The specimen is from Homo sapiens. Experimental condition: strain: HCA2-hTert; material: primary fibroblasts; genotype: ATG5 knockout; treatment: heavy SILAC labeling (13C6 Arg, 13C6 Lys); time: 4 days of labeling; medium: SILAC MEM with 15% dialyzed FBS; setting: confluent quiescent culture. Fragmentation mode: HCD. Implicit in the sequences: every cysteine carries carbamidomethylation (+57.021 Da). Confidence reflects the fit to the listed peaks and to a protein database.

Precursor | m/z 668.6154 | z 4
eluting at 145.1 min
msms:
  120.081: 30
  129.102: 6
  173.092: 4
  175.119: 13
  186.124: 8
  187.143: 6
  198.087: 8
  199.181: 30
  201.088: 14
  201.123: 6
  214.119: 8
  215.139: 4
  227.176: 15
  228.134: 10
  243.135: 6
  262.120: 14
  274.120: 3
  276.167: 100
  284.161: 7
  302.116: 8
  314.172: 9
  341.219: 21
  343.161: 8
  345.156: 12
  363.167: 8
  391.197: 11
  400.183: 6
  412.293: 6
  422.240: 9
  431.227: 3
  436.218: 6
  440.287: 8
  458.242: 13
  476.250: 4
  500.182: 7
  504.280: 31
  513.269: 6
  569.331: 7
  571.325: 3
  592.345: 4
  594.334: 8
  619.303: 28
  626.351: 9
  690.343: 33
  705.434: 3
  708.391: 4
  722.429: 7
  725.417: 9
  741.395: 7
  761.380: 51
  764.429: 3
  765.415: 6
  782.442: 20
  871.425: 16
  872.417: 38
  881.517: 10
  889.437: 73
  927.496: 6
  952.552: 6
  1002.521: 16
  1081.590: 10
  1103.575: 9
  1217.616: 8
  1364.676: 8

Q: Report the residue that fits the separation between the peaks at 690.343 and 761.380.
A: Measured gap 71.037 versus residue mass 71.037: a match to alanine (A).

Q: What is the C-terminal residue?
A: Arginine, symbol R.

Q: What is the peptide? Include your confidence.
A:
- LINVEGVGVAELLFNTIQAADIDTR, 99%

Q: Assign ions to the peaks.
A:
y1 +R	175.119
y2 +T	276.167
y3 +D	391.197
y4 +I	504.280
y5 +D	619.303
y6 +A	690.343
y7 +A	761.380
y8 +Q	889.437
y9 +I	1002.521
y10 +T	1103.575
y11 +N	1217.616
y12 +F	1364.676
b2 +LI	227.176
b3 +N	341.219
b4 +V	440.287
b5 +E	569.331
b6 +G	626.351
b7 +V	725.417
b8 +G	782.442
b9 +V	881.517
b10 +A	952.552
b11 +E	1081.590
y8-H2O	871.425
y8-NH3	872.417
y8-H2O^2	436.218
b7-NH3	708.391
b8-H2O	764.429
b8-NH3	765.415
a2	199.181
a4	412.293
int(AE-CO)	173.092
int(NV-CO)	186.124
int(TI-CO)	187.143
int(AE)	201.088
int(NV)	214.119
int(TI)	215.139
int(IN)	228.134
int(EL)	243.135
int(FN)	262.120
int(AEL)	314.172
int(NVE)	343.161
int(FNT-H2O)	345.156
int(FNT)	363.167
int(NVEG)	400.183
int(LFNT)	476.250
immonium F	120.081

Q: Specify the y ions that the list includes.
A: y1, y2, y3, y4, y5, y6, y7, y8, y9, y10, y11 and y12.

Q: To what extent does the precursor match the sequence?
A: Theory gives m/z 668.6130; the error is then +3.6 ppm.